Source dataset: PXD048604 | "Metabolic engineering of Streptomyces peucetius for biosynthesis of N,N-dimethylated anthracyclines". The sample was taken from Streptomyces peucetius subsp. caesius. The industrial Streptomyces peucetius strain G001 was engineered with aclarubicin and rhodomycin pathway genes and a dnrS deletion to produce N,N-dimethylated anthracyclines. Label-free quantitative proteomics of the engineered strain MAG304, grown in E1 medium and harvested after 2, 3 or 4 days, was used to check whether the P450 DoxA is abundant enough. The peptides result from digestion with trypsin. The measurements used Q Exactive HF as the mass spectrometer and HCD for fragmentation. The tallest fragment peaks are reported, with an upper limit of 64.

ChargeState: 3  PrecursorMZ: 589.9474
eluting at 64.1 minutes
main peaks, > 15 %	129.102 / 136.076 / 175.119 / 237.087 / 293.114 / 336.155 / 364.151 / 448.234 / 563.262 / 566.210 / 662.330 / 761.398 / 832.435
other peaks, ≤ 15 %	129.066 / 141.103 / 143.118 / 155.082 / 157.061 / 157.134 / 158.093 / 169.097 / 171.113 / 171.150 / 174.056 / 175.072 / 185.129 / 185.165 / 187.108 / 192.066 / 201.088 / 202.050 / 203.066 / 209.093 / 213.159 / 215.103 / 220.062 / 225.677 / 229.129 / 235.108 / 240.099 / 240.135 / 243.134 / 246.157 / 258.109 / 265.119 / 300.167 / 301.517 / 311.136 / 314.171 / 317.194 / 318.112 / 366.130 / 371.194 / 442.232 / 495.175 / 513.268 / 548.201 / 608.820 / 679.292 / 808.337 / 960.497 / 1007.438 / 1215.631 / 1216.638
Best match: SDYEALEQAVVDMAAR [near certain]
Modified residues: none | Formula: C74H118N20O28S | Calculated monoisotopic mass: 1766.8145 Da | Precursor mass error: +3.3 ppm | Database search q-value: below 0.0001 | Neutral mass: 1766.820 Da | Order not shown by the fragments: S1-D2
Peak labels: 136.08 immonium Y | 143.12 internal AV-CO | 157.13 internal AL-CO | 158.09 y1-NH3 | 171.11 internal AV | 175.07 a2 | 175.12 y1 | 185.13 internal AL | 187.11 internal VD-CO | 201.09 internal EA | 203.07 b2 | 215.10 internal VD | 229.13 y2-NH3 | 240.10 internal EQ-H2O | 243.13 internal LE | 246.16 y2 | 258.11 internal EQ | 265.12 internal YE-CO | 293.11 internal YE | 300.17 y3-NH3 | 314.17 internal EAL | 317.19 y3 | 318.11 internal DMA | 364.15 internal YEA | 366.13 b3 | 371.19 internal LEQ | 442.23 internal ALEQ | 448.23 y4 | 495.18 b4 | 548.20 b5-H2O | 563.26 y5 | 566.21 b5 | 662.33 y6 | 679.29 b6 | 761.40 y7 | 808.34 b7 | 832.44 y8 | 960.50 y9 | 1007.44 b9